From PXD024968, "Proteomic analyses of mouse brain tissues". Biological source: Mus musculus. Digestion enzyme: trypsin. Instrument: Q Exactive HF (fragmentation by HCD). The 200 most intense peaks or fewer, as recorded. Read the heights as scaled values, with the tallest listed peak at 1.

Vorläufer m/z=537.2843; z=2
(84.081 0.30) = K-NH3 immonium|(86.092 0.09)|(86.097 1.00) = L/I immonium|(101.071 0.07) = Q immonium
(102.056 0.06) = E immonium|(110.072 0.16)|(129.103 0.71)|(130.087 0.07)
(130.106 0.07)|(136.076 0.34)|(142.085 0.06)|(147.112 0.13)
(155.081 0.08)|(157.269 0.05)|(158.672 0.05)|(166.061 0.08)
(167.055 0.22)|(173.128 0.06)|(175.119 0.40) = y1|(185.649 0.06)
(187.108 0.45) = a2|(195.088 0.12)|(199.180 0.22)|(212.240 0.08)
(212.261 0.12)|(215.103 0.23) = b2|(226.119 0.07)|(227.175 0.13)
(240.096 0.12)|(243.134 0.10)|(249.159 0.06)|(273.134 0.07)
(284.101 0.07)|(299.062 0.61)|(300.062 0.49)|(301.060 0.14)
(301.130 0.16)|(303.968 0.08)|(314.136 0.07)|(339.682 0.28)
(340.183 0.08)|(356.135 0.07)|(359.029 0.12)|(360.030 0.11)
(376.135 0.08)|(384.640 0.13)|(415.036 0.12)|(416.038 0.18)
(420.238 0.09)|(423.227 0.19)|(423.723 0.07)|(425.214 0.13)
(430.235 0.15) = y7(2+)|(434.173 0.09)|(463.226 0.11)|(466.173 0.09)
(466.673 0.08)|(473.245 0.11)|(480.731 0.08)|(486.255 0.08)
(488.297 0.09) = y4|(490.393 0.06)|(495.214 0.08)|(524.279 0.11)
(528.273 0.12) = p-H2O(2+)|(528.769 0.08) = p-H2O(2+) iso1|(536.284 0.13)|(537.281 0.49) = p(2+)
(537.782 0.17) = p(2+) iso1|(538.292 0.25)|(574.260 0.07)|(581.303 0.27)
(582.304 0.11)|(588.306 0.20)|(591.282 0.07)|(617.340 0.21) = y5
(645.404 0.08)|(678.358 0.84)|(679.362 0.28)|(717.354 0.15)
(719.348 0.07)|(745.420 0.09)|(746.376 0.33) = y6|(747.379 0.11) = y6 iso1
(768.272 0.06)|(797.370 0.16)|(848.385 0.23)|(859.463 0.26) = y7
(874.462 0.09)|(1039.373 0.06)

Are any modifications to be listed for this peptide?
The answer is no.

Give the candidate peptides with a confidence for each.
DVIEEQGKR 98%